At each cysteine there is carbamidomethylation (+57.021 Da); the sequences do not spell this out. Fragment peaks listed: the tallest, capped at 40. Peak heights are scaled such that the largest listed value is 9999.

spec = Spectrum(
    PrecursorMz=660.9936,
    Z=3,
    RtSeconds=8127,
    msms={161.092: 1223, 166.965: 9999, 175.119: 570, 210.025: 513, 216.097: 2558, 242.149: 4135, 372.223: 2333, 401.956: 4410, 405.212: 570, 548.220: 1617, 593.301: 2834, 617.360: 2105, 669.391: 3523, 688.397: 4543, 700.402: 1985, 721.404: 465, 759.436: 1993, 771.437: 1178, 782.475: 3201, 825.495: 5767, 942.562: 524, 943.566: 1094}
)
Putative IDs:
1) LQYMIANGDDTAAANTLAK: probable, 90%
Chemical formula: C84H137N23O30S | Precursor error: -1.6 ppm | Backbone bonds with an ion: 5 of 18 | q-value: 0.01 | Protein: Methyl-accepting chemotaxis protein McpS (mcpS, Q88E10) | Residues: 64-82 | Protein's organism: Pseudomonas putida | Residues whose order the peaks leave open: L1-Q2, M4-T11, A14-K19
Peak annotations:
| m/z | ion |
|---|---|
| 242.149 | b2 |
| 405.212 | b3 |
| 617.360 | y6 |
| 688.397 | y7 |
| 759.436 | y8 |

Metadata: Sample organism: Pseudomonas putida KT2440. Experimental condition: strain: PaW85 (KT2440 isogenic); material: whole cells; genotype: rluA deletion; medium: M9 glucose + casamino acids; time: mid-log phase. Proteolytic enzyme: trypsin. Spectra were acquired on LTQ Orbitrap XL.